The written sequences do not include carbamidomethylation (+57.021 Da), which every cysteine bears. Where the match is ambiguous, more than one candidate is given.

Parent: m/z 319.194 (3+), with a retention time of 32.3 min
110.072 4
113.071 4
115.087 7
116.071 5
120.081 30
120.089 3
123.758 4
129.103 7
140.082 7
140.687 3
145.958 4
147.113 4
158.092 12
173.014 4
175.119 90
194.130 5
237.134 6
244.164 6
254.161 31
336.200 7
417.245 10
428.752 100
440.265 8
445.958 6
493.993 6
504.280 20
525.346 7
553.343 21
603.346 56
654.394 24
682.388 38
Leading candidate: VPRVSLER (prob. 99%)
PTMs: none
Theoretical neutral mass: 954.5611 Da
Measured neutral mass: 954.560 Da
Order not shown by the fragments: P2-R3, L6-E7
Peaks accounted for:
110.072 4 ?
113.071 4 ?
115.087 7 ?
116.071 5 ?
120.081 30 ?
120.089 3 ?
123.758 4 ?
129.103 7 ?
140.082 7 ?
140.687 3 ?
145.958 4 ?
147.113 4 ?
158.092 12 y1-17
173.014 4 ?
175.119 90 y1
194.130 5 ?
237.134 6 ?
244.164 6 ?
254.161 31 int. PR
336.200 7 b3-17
417.245 10 y3
428.752 100 y7^2+
440.265 8 int. PRVS
445.958 6 ?
493.993 6 ?
504.280 20 y4
525.346 7 ?
553.343 21 int. PRVSL
603.346 56 y5
654.394 24 ?
682.388 38 int. PRVSLE

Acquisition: Species of origin: Homo sapiens. The proteins had been digested by trypsin. Fragmentation: HCD.